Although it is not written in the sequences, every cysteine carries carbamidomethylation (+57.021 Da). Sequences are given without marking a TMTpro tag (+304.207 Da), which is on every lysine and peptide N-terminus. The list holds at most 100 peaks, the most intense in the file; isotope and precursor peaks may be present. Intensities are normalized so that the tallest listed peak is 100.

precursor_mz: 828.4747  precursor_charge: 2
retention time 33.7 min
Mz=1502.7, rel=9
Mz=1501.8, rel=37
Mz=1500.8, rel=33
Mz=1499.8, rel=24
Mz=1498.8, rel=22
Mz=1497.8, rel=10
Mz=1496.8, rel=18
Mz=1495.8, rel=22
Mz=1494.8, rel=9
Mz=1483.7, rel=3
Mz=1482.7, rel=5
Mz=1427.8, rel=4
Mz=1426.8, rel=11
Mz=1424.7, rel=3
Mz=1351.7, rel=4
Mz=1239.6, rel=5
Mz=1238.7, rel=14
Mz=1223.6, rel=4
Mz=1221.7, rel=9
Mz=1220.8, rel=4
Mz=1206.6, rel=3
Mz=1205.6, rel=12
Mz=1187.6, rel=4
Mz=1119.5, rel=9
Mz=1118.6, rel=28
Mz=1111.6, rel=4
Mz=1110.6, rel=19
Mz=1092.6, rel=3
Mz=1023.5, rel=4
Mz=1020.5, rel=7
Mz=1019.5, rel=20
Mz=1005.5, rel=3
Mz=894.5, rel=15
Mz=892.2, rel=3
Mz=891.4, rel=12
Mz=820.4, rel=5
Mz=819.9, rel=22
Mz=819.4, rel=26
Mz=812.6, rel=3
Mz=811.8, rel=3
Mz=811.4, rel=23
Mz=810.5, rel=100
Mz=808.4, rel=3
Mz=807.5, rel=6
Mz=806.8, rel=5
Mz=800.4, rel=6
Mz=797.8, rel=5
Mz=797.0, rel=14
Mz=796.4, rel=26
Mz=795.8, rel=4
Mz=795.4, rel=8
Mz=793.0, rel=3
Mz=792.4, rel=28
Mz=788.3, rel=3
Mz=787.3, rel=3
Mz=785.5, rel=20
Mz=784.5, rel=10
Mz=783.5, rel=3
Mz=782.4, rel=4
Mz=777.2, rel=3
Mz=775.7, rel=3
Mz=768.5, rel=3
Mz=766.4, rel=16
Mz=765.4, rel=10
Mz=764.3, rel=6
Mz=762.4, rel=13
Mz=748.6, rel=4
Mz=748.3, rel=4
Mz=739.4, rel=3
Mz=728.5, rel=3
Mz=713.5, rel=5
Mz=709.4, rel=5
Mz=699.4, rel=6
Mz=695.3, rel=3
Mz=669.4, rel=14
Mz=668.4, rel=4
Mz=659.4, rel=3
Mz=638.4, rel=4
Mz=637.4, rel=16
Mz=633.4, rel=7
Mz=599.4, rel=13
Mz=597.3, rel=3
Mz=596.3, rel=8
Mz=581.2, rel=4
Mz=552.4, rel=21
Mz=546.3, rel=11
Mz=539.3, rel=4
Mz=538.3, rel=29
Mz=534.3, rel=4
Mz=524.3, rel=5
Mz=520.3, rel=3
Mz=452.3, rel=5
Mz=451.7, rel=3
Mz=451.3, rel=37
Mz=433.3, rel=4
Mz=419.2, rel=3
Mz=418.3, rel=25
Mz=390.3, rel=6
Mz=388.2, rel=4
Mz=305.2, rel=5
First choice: LQSEEQVSK 99%
Mods: only the fixed ones
Share of listed intensity explained: 35%
Bonds covered: 8 of 8
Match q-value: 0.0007
Protein match: F-BAR domain only protein 1 (FCHO1, O14526)
Position in protein: 425-433
Taxon: Homo sapiens
Neutral mass: 1654.935 Da
Residues whose order the peaks leave open: none
Peak identities:
- y1, 451.3
- y2, 538.3
- y3, 637.4
- y4, 765.4
- y5, 894.5
- y6, 1023.5
- y7, 1110.6
- y8, 1238.7
- b1, 418.3
- b2, 546.3
- b3, 633.4
- b4, 762.4
- b5, 891.4
- b6, 1019.5
- b7, 1118.6
- b8, 1205.6
- y1-H2O, 433.3
- y2-H2O, 520.3
- y6-H2O, 1005.5
- y7-H2O, 1092.6
- y8-NH3, 1221.7
- b8-H2O, 1187.6
- a1, 390.3
- precursor-H2O 2+, 819.4
- b1 isotope, 419.2
- y2 isotope, 539.3
- y3 isotope, 638.4
- b6 isotope, 1020.5
- y7 isotope, 1111.6
- b7 isotope, 1119.5
- b8 isotope, 1206.6
- y8 isotope, 1239.6

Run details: The sample was sourced from Homo sapiens. Conditions of this sample: strain: Ramos; material: cells; extract: streptavidin enrichment of probe-labelled proteins (protein-directed ABPP); method: TMT multiplex, MS3, Orbitrap; multiplexed conditions: DMSO or competitors FWG-1A, FWG-1B, FWG-2A, FWG-2B (50 µM, 3 h) followed by alkyne probes FWG-3A, FWG-3B, FWG-4A, FWG-4B (10 µM, 1 h); fraction: 06. Digest: trypsin. Fragmentation was carried out by CID. MS2 resolution: low (0.5 m/z tolerance).